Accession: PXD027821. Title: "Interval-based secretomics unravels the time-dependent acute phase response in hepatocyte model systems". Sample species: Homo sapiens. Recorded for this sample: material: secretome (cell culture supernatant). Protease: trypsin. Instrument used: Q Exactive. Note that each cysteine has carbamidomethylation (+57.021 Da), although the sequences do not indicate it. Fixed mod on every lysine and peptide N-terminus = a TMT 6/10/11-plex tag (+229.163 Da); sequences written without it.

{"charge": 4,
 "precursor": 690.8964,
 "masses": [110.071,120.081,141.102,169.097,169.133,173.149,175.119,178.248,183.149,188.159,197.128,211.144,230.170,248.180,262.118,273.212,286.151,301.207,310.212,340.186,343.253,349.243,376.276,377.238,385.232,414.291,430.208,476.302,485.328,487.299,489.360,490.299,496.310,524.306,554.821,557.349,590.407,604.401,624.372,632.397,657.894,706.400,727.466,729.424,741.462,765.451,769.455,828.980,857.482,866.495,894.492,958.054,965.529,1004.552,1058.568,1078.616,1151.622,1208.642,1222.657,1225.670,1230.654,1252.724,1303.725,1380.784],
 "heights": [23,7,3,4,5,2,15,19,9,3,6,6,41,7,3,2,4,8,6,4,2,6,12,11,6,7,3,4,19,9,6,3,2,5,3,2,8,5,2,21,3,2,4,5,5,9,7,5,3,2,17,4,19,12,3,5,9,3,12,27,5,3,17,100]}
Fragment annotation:
376.276,y1 +K
489.360,y2 +L
590.407,y3 +T
727.466,y4 +H
1058.568,y7 +SED
1230.654,y9 +TA
301.207,b1 +A
414.291,b2 +L
485.328,b3 +A
632.397,b4 +F
769.455,b5 +H
385.232,b5^2
490.299,b7^2 +PI
554.821,b8^2 +E
273.212,a1
604.401,a4
741.462,a5
1380.784,precursor^2
310.212,int(PVL)
340.186,int(PIE)
110.071,imm H
120.081,imm F
230.170,intact tag
Proposed sequence: ALAFHPIEPVLITASEDHTLK - secure, 99%
Formula: C122[13C]8H208N28[15N]2O35
Precursor mass error: -2.3 ppm
Bonds covered: 13 of 20
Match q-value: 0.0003